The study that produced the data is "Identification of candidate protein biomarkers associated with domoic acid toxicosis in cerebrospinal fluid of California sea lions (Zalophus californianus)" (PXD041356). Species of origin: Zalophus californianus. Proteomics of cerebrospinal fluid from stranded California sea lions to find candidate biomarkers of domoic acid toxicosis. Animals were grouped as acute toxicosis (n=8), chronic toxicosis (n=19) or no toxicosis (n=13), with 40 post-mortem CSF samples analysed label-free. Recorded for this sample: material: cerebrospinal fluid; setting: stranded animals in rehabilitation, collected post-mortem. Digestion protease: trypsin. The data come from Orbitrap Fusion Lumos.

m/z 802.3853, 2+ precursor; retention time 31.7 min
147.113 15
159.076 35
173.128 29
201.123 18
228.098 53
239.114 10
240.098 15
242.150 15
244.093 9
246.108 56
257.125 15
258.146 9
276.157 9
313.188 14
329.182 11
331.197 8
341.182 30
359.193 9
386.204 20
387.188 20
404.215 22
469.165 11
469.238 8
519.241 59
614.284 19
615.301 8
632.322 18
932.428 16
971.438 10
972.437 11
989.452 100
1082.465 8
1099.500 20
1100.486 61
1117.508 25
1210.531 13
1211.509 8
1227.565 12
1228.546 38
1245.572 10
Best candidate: SASLQQGEGNIDQEK
Assignment confidence: 99%
Chemical formula: C64H106N20O28
Calculated monoisotopic mass: 1602.7485 Da
Share of listed intensity explained: 91%
Cleavages seen: 11 of 14
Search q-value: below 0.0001
Protein: MICOS complex subunit MIC25 isoform X1 (CHCHD6, A0A6J2CAQ7)
Fragment annotation:
147.113  y1+
159.076  b2+
173.128  internal-SL-CO
201.123  internal-SL
228.098  b3-H2O+
242.150  internal-LQ
244.093  internal-DQ
246.108  b3+
257.125  internal-QQ
258.146  y2-H2O+
276.157  y2+
329.182  internal-SLQ
331.197  a4+
341.182  b4-H2O+
359.193  b4+
386.204  y3-H2O+
387.188  y3-NH3+
404.215  y3+
469.238  b5-H2O+
519.241  y4+
614.284  y11-H2O++
615.301  b6+
632.322  y5+
932.428  y8+
971.438  y9-H2O+
972.437  b10+
989.452  y9+
1099.500  y10-H2O+
1100.486  y10-NH3+
1117.508  y10+
1227.565  y11-H2O+
1228.546  y11-NH3+
1245.572  y11+